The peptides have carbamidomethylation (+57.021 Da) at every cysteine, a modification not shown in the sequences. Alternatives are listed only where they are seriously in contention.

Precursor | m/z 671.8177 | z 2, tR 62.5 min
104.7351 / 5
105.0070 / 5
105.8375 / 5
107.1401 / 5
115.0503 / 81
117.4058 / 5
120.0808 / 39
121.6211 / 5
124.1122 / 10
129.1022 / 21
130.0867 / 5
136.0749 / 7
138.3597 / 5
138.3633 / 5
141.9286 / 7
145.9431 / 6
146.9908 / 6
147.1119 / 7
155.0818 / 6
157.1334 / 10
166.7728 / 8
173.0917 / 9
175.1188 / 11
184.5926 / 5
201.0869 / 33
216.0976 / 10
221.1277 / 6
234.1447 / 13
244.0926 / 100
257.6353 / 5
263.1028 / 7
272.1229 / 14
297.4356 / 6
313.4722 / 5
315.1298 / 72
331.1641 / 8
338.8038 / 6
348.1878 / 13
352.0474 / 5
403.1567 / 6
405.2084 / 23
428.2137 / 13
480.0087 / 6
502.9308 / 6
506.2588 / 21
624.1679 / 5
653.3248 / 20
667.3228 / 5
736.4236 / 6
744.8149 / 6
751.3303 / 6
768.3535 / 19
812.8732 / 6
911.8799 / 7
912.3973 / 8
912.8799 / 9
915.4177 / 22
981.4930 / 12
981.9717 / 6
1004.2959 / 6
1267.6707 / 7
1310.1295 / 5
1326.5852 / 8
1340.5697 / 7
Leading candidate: [+43.0058]-AEALFDFTGNSK (secure)
Mods: carbamylation on the N-terminus
Chemical formula: C59H87N15O21
Precursor mass error: +0.6 ppm
Cleavages seen: 11 of 11
Protein match: Neutrophil cytosol factor 4 (NCF4, Q15080)
Residues: 175-186
Precursor neutral mass: 1341.621 Da
Order taken from the database: none
Identified fragments:
ion	m/z
y1	147.1119
y2	234.1447
y3	348.1878
y4	405.2084
y5	506.2588
y6	653.3248
y7	768.3535
y8	915.4177
b1	115.0503
b2	244.0926
b3	315.1298
b4	428.2137
y1-18	129.1022
y1-17	130.0867
y3-17	331.1641
y7-17	751.3303
a2	216.0976
int. EA-28	173.0917
int. EA	201.0869
int. FD	263.1028
immonium F	120.0808

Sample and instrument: The biological material was derived from Homo sapiens. The sample: clinical group: histologically normal; time: adult; material: monocytes; extract: basic reversed-phase peptide fractionation; method: basic reversed-phase fractionation, LTQ Orbitrap Velos; fraction: 23. The sample was digested using trypsin. Fragmentation | HCD.